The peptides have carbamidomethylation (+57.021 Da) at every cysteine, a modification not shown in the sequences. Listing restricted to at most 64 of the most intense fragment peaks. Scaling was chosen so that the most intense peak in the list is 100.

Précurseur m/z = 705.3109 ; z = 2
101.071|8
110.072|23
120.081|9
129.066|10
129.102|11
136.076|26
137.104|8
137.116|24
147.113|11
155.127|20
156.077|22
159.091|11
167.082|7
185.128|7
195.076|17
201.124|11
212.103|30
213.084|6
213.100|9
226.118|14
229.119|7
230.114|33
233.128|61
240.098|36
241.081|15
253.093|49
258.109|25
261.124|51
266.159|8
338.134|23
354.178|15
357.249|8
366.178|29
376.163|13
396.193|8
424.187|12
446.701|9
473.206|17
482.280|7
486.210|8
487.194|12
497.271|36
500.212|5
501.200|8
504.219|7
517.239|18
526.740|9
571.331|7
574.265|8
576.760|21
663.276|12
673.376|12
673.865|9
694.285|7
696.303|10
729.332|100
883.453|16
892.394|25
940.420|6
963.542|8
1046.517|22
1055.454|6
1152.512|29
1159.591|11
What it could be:
#1 QEPYYPQQYGH [99%]
PTMs: none
Calculated mass: 1408.6048 Da
Mass error: +1.7 ppm
Bond coverage: 8 of 10
Precursor neutral mass: 1408.607 Da
Residues the ladder does not order: Q1-E2, P6-Q7
Peak labels: a1 101.071, imm H 110.072, imm Y 136.076, y1 156.077, y2 213.100, internal-PQ 226.118, a2 230.114, internal-PY-CO 233.128, b2-H2O 240.098, b2-NH3 241.081, b2 258.109, internal-PY 261.124, b3-NH3 338.134, internal-PQQ 354.178, y3 376.163, internal-PYY 424.187, y7^2+ 446.701, y4-H2O 486.210, y4-NH3 487.194, b4-H2O 500.212, b4-NH3 501.200, y4 504.219, internal-YPQQ 517.239, internal-PQQYG 574.265, y9^2+ 576.760, b5-H2O 663.276, precursor-H2O^2+ 696.303, y6 729.332, y7 892.394, y8 1055.454, y9 1152.512

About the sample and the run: Species sampled: Homo sapiens. The sample: material: formalin-fixed paraffin-embedded tumor tissue; clinical group: diffuse large B-cell lymphoma; mixed: patient tumor and super-SILAC cell line standard; extract: tryptic peptides, strong anion exchange fractionation. MS/MS fragmentation: HCD.